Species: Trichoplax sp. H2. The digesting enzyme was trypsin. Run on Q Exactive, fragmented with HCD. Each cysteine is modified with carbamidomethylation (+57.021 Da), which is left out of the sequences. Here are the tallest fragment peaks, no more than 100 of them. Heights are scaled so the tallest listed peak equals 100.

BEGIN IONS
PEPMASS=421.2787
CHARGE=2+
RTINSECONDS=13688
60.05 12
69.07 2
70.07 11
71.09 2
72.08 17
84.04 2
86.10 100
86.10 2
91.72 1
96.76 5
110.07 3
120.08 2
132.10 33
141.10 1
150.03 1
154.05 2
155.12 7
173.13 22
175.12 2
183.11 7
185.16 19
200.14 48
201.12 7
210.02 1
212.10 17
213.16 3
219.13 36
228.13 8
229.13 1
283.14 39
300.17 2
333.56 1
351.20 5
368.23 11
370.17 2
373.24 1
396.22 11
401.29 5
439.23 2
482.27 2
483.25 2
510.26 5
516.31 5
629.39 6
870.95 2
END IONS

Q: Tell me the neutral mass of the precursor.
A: The neutral mass is 840.543 Da, from (m/z − 1.00728) × 2.

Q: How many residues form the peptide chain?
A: Residue count: 7.

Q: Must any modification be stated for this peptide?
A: No reportable modification.

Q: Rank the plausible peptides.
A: VILDILR
Reliability: strong, 90%

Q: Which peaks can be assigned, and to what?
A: 86.10 is immonium L/I | 185.16 is a2+ | 72.08 is immonium V | 629.39 is y5+ | 516.31 is y4+ | 401.29 is y3+ | 213.16 is b2+ | 175.12 is y1+

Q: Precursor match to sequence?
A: Compared with the calculated m/z (421.2789), the error amounts to -0.5 ppm.